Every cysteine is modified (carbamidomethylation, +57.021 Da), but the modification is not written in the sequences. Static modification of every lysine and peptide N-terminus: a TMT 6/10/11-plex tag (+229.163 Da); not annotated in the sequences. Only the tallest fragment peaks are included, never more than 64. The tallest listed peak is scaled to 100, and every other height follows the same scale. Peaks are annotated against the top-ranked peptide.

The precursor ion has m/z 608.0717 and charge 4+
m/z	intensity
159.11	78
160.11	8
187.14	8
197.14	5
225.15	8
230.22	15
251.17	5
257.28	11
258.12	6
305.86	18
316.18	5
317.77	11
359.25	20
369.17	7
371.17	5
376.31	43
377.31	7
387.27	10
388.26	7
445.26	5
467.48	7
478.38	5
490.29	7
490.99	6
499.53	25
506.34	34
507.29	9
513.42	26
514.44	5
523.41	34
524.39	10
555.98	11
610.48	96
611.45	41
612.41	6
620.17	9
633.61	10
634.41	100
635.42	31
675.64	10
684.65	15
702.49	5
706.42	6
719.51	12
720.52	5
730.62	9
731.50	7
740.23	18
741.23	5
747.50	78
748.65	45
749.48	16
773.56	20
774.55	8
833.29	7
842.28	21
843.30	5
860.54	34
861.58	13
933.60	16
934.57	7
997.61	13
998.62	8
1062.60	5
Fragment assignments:
376.31 y1+ +K
513.42 y2+ +H
257.28 y2++
610.48 y3+ +P
305.86 y3++
773.56 y4+ +Y
387.27 y4++
860.54 y5+ +S
997.61 y6+ +H
499.53 y6++
555.98 y7++ +L
620.17 y8++ +Q
684.65 y9++ +E
842.28 y11++ +WE
359.25 b1+ +E
506.34 b2+ +F
634.41 b3+ +Q
317.77 b3++
747.50 b4+ +L
933.60 b5+ +W
1062.60 b6+ +E
675.64 y9-H2O++
478.38 a2+
719.51 a4+
159.11 W immonium
377.31 y1+ isotope
507.29 b2+ isotope
514.44 y2+ isotope
611.45 y3+ isotope
635.42 b3+ isotope
748.65 b4+ isotope
774.55 y4+ isotope
861.58 y5+ isotope
934.57 b5+ isotope
998.62 y6+ isotope
Top candidate: EFQLWEEQLHSYPHK
Confidence in the match: 0.99
Runners-up: none in contention
Modifications: only the fixed ones; Calculated mass: 2428.2581 Da; Intensity explained: 78%; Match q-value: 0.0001; Protein: YLP motif-containing protein 1 (YLPM1, P49750); Taxon: Homo sapiens; Neutral mass: 2428.258 Da

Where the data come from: Material from Homo sapiens was analysed. The digesting enzyme was trypsin. Instrument: Orbitrap Fusion, HCD. Fragment masses are of low resolution, good to about 0.5 m/z.